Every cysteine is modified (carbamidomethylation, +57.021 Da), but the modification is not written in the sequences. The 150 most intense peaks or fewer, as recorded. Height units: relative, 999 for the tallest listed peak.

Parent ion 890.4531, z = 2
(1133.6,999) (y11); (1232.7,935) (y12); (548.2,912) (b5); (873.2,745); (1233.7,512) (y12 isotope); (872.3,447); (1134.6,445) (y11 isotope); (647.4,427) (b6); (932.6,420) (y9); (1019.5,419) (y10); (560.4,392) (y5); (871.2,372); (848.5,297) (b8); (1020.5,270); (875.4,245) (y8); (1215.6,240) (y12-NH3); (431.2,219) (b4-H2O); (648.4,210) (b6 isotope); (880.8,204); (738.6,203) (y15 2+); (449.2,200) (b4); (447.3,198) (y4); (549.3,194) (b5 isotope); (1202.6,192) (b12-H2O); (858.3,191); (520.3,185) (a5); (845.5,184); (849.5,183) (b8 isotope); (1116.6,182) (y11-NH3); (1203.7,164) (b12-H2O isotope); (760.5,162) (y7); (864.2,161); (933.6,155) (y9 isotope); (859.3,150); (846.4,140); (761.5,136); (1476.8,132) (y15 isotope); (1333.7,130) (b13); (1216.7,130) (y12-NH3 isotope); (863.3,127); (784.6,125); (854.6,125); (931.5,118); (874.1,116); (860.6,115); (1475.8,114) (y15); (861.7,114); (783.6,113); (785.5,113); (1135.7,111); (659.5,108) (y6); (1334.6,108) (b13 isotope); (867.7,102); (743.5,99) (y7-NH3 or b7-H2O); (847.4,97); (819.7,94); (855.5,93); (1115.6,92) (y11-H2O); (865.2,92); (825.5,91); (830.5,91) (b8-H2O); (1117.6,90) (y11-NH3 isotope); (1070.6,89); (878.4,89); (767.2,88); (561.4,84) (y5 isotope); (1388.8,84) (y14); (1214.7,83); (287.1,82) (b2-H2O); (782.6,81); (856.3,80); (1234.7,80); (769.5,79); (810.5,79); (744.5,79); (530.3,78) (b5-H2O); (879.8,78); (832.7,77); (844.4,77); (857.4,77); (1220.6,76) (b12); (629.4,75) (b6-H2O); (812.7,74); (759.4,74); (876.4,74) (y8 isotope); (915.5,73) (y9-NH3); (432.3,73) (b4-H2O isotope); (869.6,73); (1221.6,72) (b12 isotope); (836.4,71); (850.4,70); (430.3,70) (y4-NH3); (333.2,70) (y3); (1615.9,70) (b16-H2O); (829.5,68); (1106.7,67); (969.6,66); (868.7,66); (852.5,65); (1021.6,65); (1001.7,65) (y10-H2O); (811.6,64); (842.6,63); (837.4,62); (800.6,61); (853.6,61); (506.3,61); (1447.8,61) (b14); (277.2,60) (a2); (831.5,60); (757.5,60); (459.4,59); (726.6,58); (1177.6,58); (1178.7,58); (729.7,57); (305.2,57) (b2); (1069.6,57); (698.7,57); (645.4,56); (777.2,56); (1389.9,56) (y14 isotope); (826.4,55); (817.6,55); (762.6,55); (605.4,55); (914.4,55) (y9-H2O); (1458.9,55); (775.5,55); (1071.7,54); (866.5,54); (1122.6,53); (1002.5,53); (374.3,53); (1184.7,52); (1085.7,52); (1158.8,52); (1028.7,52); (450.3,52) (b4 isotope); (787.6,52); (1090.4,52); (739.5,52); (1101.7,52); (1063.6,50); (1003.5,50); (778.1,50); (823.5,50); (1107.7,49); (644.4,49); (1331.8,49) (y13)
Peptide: [Acetyl]-VYSGVVNSGDTVLNSVK
Conf.: 0.75
Lower-ranked matches: n/a
Neutral mass: 1778.892 Da

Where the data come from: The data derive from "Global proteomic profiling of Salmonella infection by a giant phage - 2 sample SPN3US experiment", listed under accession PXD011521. The proteins had been digested by trypsin. Source instrument: LTQ Orbitrap Velos. Fragments were measured at unit resolution, so match them within 0.5 m/z.